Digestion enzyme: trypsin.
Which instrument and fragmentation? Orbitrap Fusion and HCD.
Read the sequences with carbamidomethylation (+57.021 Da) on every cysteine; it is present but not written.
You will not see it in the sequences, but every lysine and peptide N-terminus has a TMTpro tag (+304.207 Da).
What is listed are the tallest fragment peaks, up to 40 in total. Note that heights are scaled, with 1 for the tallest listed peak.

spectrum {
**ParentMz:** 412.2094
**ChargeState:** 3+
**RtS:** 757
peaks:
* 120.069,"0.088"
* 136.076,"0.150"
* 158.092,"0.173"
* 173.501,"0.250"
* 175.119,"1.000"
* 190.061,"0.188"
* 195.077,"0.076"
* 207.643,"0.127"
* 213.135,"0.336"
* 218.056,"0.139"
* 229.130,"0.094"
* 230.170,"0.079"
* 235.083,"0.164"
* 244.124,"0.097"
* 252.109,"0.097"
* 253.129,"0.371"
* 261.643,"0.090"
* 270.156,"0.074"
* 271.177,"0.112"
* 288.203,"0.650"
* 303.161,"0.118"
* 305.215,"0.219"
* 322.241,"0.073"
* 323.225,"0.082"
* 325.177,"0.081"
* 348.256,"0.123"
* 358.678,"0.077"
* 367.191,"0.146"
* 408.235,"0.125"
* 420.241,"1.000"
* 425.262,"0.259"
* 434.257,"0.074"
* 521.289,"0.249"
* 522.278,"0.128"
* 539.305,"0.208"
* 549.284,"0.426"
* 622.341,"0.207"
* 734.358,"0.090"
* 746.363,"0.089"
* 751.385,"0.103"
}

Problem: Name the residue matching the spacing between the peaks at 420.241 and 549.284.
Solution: The match is glutamate (E): gap 129.043, residue mass 129.043.

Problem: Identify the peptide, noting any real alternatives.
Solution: DEM(ox)NHLR [99%]

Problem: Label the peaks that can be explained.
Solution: 158.092: y1-NH3, 175.119: y1, 213.135: y3++, 252.109: int(NH), 261.643: y4-NH3++, 270.156: y4++, 271.177: y2-NH3, 288.203: y2, 305.215: tag ion, 408.235: y3-NH3, 420.241: b1, 425.262: y3, 521.289: a2, 522.278: y4-NH3, 539.305: y4, 549.284: b2, 622.341: y5-CH4SO, 746.363: b4-CH4SO, 751.385: y6-CH4SO